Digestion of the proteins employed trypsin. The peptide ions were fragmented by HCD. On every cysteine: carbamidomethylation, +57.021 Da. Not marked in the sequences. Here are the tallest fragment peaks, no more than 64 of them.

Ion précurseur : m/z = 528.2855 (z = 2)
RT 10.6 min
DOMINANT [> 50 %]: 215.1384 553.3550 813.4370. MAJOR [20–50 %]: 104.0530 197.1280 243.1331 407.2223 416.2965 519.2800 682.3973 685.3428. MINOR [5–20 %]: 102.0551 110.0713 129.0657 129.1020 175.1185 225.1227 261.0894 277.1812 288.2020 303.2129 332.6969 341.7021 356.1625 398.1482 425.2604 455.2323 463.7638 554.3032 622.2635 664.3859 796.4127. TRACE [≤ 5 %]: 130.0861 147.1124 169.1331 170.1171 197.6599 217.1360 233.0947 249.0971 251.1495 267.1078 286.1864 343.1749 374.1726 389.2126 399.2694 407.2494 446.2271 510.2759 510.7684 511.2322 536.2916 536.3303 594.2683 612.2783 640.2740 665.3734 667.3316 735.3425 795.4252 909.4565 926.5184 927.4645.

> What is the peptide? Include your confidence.
EIMEHIRK
Assignment confidence: 99%
Other candidates: none

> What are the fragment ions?
ion	m/z
a1	102.0551
Imm-M	104.0530
Imm-H	110.0713
y1-H2O	129.1020
y1-NH3	130.0861
y1	147.1124
a2	215.1384
b2-H2O	225.1227
int ME-CO	233.0947
b2	243.1331
int EH-H2O	249.0971
int HI	251.1495
int ME	261.0894
int EH	267.1078
y4 2+	277.1812
y2-NH3	286.1864
y2	303.2129
y5-H2O 2+	332.6969
y5 2+	341.7021
b3-H2O	356.1625
b3	374.1726
int MEH	398.1482
y3-NH3	399.2694
y6 2+	407.2223
int HIR	407.2494
y3	416.2965
b7-H2O 2+	446.2271
b7 2+	455.2323
y7 2+	463.7638
int IMEH	511.2322
p-H2O 2+	519.2800
int EHIR	536.2916
y4-NH3	536.3303
y4	553.3550
a5	612.2783
b5-H2O	622.2635
b5	640.2740
y5-H2O	664.3859
y5-NH3	665.3734
y5	682.3973
b6-H2O	735.3425
y6-H2O	795.4252
y6-NH3	796.4127
y6	813.4370
b7	909.4565
y7	926.5184

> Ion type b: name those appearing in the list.
b2, b3, b5 and b7.

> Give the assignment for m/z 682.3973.
It is y5 at m/z 682.3973: the last 5 residues (EHIRK), charge 1+.

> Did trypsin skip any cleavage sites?
1, on the C-terminal side of R7.

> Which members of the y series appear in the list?
y1, y2, y3, y4, y5, y6 and y7.